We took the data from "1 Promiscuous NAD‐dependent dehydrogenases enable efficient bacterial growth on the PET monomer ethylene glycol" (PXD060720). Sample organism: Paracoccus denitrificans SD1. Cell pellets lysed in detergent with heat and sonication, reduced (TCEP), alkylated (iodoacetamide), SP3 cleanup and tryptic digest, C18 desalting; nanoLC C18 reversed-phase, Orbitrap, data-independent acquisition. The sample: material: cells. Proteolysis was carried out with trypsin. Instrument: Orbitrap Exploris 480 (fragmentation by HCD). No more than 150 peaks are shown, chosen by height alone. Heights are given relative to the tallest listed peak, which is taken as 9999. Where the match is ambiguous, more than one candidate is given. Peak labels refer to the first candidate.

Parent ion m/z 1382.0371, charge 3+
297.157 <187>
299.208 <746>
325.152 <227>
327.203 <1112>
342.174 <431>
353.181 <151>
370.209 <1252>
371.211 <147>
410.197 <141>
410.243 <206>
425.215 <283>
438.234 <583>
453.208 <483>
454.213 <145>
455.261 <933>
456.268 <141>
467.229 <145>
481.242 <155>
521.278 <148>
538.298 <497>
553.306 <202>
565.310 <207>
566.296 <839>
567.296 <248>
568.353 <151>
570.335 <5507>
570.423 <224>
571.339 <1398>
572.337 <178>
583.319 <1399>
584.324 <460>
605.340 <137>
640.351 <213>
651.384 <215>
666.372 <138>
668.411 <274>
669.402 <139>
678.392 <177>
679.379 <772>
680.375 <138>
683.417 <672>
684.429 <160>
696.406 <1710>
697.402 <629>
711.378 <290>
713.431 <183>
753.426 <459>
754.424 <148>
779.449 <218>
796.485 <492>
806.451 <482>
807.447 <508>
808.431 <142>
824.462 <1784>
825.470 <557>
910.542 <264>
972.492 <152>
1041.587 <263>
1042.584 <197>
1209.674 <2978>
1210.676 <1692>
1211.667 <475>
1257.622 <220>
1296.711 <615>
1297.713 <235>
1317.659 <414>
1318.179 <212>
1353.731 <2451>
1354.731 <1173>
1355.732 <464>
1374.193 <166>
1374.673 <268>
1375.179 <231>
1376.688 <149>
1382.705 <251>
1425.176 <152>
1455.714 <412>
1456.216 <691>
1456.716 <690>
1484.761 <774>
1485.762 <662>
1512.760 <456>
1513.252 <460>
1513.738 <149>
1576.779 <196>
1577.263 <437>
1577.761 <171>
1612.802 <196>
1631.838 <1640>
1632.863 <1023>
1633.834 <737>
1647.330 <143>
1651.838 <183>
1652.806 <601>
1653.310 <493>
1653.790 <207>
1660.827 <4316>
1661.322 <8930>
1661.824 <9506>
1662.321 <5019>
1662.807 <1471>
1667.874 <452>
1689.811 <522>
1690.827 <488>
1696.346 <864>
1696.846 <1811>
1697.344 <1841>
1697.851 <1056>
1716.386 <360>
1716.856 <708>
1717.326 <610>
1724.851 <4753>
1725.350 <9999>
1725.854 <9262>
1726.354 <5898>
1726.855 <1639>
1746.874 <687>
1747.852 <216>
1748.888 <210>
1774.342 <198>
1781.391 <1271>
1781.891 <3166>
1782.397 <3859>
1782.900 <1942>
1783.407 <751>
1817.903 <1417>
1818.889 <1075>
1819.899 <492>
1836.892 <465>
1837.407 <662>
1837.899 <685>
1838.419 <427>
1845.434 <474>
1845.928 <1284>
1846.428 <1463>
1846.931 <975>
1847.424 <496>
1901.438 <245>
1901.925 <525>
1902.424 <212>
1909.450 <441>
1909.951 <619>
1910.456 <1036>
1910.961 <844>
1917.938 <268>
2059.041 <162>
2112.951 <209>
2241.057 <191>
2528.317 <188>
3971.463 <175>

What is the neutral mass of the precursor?
Neutral mass: 4143.089 Da; formula: (m/z − 1.00728) × 3.

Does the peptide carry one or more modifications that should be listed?
No modification to report.

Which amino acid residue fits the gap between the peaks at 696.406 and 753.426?
The gap is 57.020, which matches glycine (G), residue mass 57.021.

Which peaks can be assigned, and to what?
570.335,y5
683.417,y6
910.542,y8
1041.587,y9
1209.674,y11
605.340,y11++
1296.711,y12
1353.731,y13
1484.761,y14
1631.838,y15
1746.874,y16
1817.903,y17
1374.193,y25++
1455.714,y26++
1576.779,y28++
1660.827,y30++
1696.346,y31++
1724.851,y32++
1781.391,y33++
1845.434,y34++
1909.450,y35++
327.203,b4
455.261,b5
583.319,b6
696.406,b7
753.426,b8
824.462,b9
1667.874,b16
553.306,y5-NH3
640.351,y12-NH3++
438.234,b5-NH3
565.310,b6-H2O
566.296,b6-NH3
678.392,b7-H2O
679.379,b7-NH3
806.451,b9-H2O
299.208,a4
668.411,a7
297.157,int(PAQ)
370.209,int(IQQ)
371.211,int(IQQ) 13C
456.268,b5 13C
567.296,b6-NH3 13C
571.339,y5 13C
584.324,b6 13C
754.424,b8 13C
825.470,b9 13C
1042.584,y9 13C
1210.676,y11 13C
1297.713,y12 13C
1354.731,y13 13C
1355.732,y13 13C2
1456.216,y26++ 13C
1456.716,y26++ 13C2
1485.762,y14 13C
1661.322,y30++ 13C
1661.824,y30++ 13C2
1662.321,y30++ 13C3
1696.846,y31++ 13C
1697.344,y31++ 13C2
1697.851,y31++ 13C3
1725.350,y32++ 13C
1725.854,y32++ 13C2
1726.354,y32++ 13C3
1781.891,y33++ 13C
1782.397,y33++ 13C2
1782.900,y33++ 13C3
1845.928,y34++ 13C
1846.428,y34++ 13C2
1846.931,y34++ 13C3
1909.951,y35++ 13C
1910.456,y35++ 13C2
1910.961,y35++ 13C3

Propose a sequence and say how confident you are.
GGVIQQIGAPAEIYNRPANMFVADFMGSPAMNLIPAQVR, 99%